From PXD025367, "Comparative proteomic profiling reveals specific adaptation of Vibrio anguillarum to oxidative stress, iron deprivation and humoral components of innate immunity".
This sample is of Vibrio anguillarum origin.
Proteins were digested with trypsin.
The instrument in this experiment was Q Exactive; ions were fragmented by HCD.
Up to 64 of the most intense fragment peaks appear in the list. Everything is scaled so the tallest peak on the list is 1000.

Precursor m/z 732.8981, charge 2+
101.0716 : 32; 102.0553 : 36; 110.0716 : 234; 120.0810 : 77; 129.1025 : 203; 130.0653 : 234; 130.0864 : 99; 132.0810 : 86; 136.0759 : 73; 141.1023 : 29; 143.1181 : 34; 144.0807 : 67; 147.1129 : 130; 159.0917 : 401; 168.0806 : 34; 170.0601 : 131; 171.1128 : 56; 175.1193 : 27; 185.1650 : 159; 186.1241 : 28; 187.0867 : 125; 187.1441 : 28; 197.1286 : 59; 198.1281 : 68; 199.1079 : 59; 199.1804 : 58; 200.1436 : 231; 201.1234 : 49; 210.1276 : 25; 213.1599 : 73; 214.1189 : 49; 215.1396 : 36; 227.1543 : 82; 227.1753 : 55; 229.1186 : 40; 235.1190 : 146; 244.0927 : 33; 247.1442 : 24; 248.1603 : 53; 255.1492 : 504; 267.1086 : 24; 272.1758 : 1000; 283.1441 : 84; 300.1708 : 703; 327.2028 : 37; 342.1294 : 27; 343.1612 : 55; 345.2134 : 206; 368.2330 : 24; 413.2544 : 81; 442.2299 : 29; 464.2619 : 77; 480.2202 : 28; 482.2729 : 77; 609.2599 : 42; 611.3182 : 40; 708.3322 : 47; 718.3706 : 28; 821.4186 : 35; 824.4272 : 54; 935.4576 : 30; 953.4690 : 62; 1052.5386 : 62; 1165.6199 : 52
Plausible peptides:
1. WLIVENVEHPTK | 99%
Chemical formula: C68H105N17O19
Theoretical neutral mass: 1463.7773 Da
Mass error: +3.0 ppm
Matched intensity: 67%
Bonds covered: 9 of 11
From protein: Transcription termination/antitermination protein NusA (nusA, A0A191W1R1)
Position in protein: 62-73
Measured neutral mass: 1463.782 Da
Peaks accounted for: 147.1129 (y1) | 248.1603 (y2) | 345.2134 (y3) | 482.2729 (y4) | 611.3182 (y5) | 824.4272 (y7) | 953.4690 (y8) | 1052.5386 (y9) | 1165.6199 (y10) | 300.1708 (b2) | 413.2544 (b3) | 129.1025 (y1-H2O) | 130.0864 (y1-NH3) | 327.2028 (y3-H2O) | 464.2619 (y4-H2O) | 935.4576 (y8-H2O) | 272.1758 (a2) | 171.1128 (internal PT-CO) | 185.1650 (internal IV-CO) | 186.1241 (internal NV-CO) | 199.1079 (internal PT) | 199.1804 (internal LI-CO) | 201.1234 (internal VE-CO) | 213.1599 (internal IV) | 214.1189 (internal NV) | 227.1753 (internal LI) | 229.1186 (internal VE) | 235.1190 (internal HP) | 244.0927 (internal EN) | 267.1086 (internal EH) | 343.1612 (internal VEN) | 442.2299 (internal VENV) | 480.2202 (internal NVEH) | 102.0553 (immonium E) | 110.0716 (immonium H) | 159.0917 (immonium W)